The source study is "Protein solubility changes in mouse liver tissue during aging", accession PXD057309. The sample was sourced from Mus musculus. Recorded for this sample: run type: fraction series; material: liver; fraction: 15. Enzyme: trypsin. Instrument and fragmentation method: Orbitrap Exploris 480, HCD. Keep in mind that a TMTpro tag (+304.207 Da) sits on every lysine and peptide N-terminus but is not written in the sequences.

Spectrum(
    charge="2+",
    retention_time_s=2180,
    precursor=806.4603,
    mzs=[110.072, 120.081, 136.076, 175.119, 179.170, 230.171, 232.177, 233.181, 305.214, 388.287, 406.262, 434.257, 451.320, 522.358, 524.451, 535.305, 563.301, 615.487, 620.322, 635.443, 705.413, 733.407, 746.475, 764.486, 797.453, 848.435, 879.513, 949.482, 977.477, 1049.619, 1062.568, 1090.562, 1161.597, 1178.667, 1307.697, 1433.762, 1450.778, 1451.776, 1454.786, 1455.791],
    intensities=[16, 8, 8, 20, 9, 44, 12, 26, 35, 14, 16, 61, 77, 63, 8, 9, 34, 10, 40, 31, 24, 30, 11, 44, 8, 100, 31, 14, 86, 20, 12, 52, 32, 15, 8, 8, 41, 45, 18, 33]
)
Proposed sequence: EEGIDELAK
Match probability: 99%
Modifications: only the fixed ones
Calculated mass: 1610.9012 Da
Precursor error: +3.0 ppm
Explained intensity: 72%
Source protein: Phosphoserine phosphatase (Psph, Q99LS3)
Organism: Mus musculus
Neutral mass: 1610.906 Da
Annotated peaks:
y(1) 451.320
y(2) 522.358
y(3) 635.443
y(4) 764.486
y(5) 879.513
y(7) 1049.619
y(8) 1178.667
b(1) 434.257
b(2) 563.301
b(3) 620.322
b(4) 733.407
b(5) 848.435
b(6) 977.477
b(7) 1090.562
b(8) 1161.597
y(4)-H2O 746.475
a(1) 406.262
a(2) 535.305
a(4) 705.413
a(6) 949.482
a(7) 1062.568
p-H2O++ 797.453
tag ion 305.214